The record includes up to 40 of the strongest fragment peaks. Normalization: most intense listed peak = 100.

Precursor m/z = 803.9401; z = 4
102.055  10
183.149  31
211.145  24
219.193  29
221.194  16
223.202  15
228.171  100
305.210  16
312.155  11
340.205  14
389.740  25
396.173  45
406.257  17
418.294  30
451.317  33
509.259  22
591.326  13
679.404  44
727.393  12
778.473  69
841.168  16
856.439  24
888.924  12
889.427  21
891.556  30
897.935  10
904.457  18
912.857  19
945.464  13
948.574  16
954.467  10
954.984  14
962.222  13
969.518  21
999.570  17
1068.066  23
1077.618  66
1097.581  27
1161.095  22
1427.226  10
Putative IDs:
* [iTRAQ8plex]-IFNVIGEPVDEQGEVK[iTRAQ8plex]YDETLPI [90%]
Mass error: +6.2 ppm
Intensity explained: 35%
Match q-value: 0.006
Protein match: ATP synthase subunit beta, chloroplastic (atpB, A0T0D2)
Cleavage: one end was not made by the enzyme
Labelled peaks:
102.055  10 imm(E)
183.149  31 none
211.145  24 y2-H2O
219.193  29 none
221.194  16 none
223.202  15 none
228.171  100 none
305.210  16 tag ion
312.155  11 internal PVD
340.205  14 none
389.740  25 none
396.173  45 none
406.257  17 none
418.294  30 b1
451.317  33 none
509.259  22 none
591.326  13 none
679.404  44 b3
727.393  12 none
778.473  69 b4
841.168  16 none
856.439  24 none
888.924  12 none
889.427  21 none
891.556  30 b5
897.935  10 none
904.457  18 y13-NH3²⁺
912.857  19 none
945.464  13 none
948.574  16 b6
954.467  10 none
954.984  14 none
962.222  13 none
969.518  21 none
999.570  17 none
1068.066  23 none
1077.618  66 b7
1097.581  27 none
1161.095  22 none
1427.226  10 b20-H2O²⁺

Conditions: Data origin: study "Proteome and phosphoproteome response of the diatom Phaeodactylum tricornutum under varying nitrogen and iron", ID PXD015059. Biological source: Phaeodactylum tricornutum. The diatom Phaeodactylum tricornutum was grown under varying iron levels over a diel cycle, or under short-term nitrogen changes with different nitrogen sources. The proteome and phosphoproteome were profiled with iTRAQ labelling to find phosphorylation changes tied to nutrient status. Digestion protease: trypsin. Acquired on LTQ Orbitrap Velos.